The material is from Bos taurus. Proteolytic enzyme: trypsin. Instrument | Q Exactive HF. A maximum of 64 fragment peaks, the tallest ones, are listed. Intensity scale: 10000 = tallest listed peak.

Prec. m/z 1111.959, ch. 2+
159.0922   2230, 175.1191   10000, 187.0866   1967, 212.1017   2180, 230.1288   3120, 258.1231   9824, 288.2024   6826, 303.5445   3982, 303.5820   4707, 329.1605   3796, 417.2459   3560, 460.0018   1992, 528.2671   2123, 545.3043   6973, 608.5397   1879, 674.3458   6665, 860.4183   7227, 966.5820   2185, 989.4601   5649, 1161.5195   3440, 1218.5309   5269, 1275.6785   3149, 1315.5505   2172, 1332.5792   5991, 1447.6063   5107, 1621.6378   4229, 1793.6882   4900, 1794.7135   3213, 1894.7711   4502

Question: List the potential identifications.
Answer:
- AWATGDC[Propionamide]DNGGDEWEQEIR (prob. 99%)

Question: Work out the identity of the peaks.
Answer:
159.0922  immonium W
175.1191  y1
230.1288  a2
258.1231  b2
288.2024  y2
329.1605  b3
417.2459  y3
545.3043  y4
674.3458  y5
860.4183  y6
989.4601  y7
1161.5195  y9
1218.5309  y10
1315.5505  y11-NH3
1332.5792  y11
1447.6063  y12
1621.6378  y13
1793.6882  y15
1894.7711  y16

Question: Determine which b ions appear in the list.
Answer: b2 and b3.

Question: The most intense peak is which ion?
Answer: The signal at m/z 175.1191 corresponds to y1, namely the last residue (R), charge 1+.

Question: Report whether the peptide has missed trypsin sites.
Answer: Zero.